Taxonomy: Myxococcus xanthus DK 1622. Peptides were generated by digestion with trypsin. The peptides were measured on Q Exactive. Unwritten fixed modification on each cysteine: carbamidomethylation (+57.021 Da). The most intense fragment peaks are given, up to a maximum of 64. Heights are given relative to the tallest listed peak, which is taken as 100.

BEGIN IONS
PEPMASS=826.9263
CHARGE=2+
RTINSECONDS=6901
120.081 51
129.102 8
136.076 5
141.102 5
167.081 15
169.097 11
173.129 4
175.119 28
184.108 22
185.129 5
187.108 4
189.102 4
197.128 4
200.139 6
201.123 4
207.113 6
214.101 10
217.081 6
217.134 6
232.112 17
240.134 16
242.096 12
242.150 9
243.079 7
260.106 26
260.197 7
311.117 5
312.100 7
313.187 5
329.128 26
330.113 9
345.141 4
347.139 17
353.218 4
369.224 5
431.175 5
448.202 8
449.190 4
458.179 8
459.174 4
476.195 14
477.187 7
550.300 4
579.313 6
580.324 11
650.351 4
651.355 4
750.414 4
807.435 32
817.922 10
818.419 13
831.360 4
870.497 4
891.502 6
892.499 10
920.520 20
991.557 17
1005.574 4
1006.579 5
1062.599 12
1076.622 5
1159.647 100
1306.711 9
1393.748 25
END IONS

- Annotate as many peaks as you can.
  175.119 → y1 +R
550.300 → y4 +FLD
750.414 → y6 +SL
807.435 → y7 +G
920.520 → y8 +L
991.557 → y9 +A
1062.599 → y10 +A
1159.647 → y11 +P
580.324 → y11^2
1306.711 → y12 +F
1393.748 → y13 +S
260.106 → b2 +QM
347.139 → b3 +S
242.096 → b2-H2O
243.079 → b2-NH3
329.128 → b3-H2O
330.113 → b3-NH3
476.195 → b4-H2O
232.112 → a2
817.922 → parent-H2O^2
818.419 → parent-NH3^2
141.102 → int. PA-CO
169.097 → int. PA
173.129 → int. SL-CO
185.129 → int. AL
201.123 → int. SL
240.134 → int. PAA
242.150 → int. ALG
313.187 → int. AALG
353.218 → int. PAAL
120.081 → F immonium

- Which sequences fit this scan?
  1. QMSFPAALGSLFLDR (99%)

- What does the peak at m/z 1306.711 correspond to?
  The identity of the m/z 1306.711 peak is y12: the last 12 residues (FPAALGSLFLDR), charge 1+.

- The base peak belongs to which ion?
  You are looking at y11 at m/z 1159.647, which corresponds to the last 11 residues (PAALGSLFLDR), charge 1+.

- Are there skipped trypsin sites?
  Zero.

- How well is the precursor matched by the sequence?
  The calculated m/z is 826.9269, so the error is -0.7 ppm.